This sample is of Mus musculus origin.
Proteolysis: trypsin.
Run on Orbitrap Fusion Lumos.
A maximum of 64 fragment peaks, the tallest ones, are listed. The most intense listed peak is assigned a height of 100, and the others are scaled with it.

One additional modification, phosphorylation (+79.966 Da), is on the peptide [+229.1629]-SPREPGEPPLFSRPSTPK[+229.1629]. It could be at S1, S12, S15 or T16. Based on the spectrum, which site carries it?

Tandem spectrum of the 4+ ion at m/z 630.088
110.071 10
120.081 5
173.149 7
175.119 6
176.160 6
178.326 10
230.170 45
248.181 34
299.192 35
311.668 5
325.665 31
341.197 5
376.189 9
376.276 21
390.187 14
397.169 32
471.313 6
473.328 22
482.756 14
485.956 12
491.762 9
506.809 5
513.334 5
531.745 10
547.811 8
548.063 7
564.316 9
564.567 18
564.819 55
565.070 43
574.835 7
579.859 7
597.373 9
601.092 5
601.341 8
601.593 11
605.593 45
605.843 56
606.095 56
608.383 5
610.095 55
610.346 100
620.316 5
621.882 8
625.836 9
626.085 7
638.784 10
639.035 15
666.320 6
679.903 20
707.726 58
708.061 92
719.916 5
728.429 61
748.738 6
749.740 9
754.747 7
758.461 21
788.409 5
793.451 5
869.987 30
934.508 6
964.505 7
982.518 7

Compatible with b1 at 397.169, y17(3+) at 707.726 and y11(2+) at 728.429: S1. Not compatible: S12. Ion evidence (b1 at 397.169, y17(3+) at 707.726 and y11(2+) at 728.429) fits S1, not S15. Localization to S1 is in line with b1 at 397.169, y17(3+) at 707.726 and y11(2+) at 728.429; localization to T16 is not. It is on S1, making the peptide [+229.1629]-S[+79.9663]PREPGEPPLFSRPSTPK[+229.1629].

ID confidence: 0.99
Identified fragments: F immonium at 120.081, tag ion at 230.170, b3(2+) at 325.665, b4-98(2+) at 341.197, y1 at 376.276, b4(2+) at 390.187, b1 at 397.169, y2 at 473.328, b7-98(2+) at 482.756, y11(3+) at 485.956, b7(2+) at 531.745, y8(2+) at 574.835, int. PLFSR at 601.341, prec-98(4+) at 605.593, prec-98(4+) M+1 at 605.843, prec-98(4+) M+2 at 606.095, prec-17(4+) at 625.836, prec-17(4+) M+1 at 626.085, int. PREPGE at 666.320, y10(2+) at 679.903, y17(3+) at 707.726, y17(3+) M+1 at 708.061, y11-17(2+) at 719.916, y11(2+) at 728.429, y5 at 758.461, y14(2+) at 869.987, y15(2+) at 934.508, b7-98 at 964.505